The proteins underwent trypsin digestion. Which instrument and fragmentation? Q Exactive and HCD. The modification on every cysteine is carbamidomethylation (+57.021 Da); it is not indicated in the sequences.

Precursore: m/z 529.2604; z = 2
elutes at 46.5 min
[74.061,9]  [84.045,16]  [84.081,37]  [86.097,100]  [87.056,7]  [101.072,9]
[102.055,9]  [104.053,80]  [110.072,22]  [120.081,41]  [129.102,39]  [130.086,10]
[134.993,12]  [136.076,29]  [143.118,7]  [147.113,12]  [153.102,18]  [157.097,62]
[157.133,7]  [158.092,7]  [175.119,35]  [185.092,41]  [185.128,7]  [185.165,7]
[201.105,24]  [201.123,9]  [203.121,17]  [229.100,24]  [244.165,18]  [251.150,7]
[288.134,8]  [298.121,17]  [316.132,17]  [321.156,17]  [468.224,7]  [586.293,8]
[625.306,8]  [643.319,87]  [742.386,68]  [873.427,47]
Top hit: SPMVGTFYR - 0.99
Modifications: none
Elemental formula: C48H72N12O13S
Calculated monoisotopic mass: 1056.5063 Da
Share of listed intensity explained: 63%
Bond coverage: 5 of 8
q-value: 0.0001
Fragment ions: imm(T) at 74.061, imm(M) at 104.053, imm(F) at 120.081, imm(Y) at 136.076, a2 at 157.097, y1-NH3 at 158.092, y1 at 175.119, b2 at 185.092, internal-PM-CO at 201.105, internal-PM at 229.100, a3 at 288.134, b3-H2O at 298.121, b3 at 316.132, y2-NH3 at 321.156, y3-NH3 at 468.224, y4 at 586.293, y5-H2O at 625.306, y5 at 643.319, y6 at 742.386, y7 at 873.427